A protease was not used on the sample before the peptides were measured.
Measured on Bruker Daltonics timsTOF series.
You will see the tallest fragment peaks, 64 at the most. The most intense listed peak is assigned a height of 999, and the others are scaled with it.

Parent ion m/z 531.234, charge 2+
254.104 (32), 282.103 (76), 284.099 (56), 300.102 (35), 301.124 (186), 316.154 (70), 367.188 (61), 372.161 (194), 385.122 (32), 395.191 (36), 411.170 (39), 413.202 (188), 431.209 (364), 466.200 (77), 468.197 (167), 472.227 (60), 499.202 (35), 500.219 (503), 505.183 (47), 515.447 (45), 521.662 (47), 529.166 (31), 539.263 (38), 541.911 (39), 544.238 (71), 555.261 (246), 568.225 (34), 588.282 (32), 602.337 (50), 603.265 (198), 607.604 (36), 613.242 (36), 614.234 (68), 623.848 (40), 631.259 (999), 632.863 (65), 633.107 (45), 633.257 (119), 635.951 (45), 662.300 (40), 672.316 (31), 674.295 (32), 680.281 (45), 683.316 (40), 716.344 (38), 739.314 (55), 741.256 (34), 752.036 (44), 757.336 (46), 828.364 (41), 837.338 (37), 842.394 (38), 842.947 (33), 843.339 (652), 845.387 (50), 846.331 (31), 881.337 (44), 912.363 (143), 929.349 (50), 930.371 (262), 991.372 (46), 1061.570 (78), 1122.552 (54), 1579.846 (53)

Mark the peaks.
301.12: b2 | 316.15: y3-H2O | 372.16: b3 | 413.20: y4-H2O | 431.21: y4 | 468.20: internal HAQM | 472.23: a4 | 500.22: b4 | 544.24: y5-H2O | 603.27: a5 | 613.24: b5-H2O | 614.23: b5-NH3 | 631.26: b5 | 843.34: b7 | 912.36: b8-H2O | 930.37: b8

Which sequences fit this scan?
YHAQMPDSL - secure, 99%

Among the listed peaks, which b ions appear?
b2, b3, b4, b5, b7 and b8.

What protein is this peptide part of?
Protein ELYS (AHCTF1, Q8WYP5), residues 408 to 416.

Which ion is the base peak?
m/z 631.259 is labelled b5, which refers to the first 5 residues (YHAQM), charge 1+.

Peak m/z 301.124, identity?
m/z 301.124 is b2: the first 2 residues (YH), charge 1+.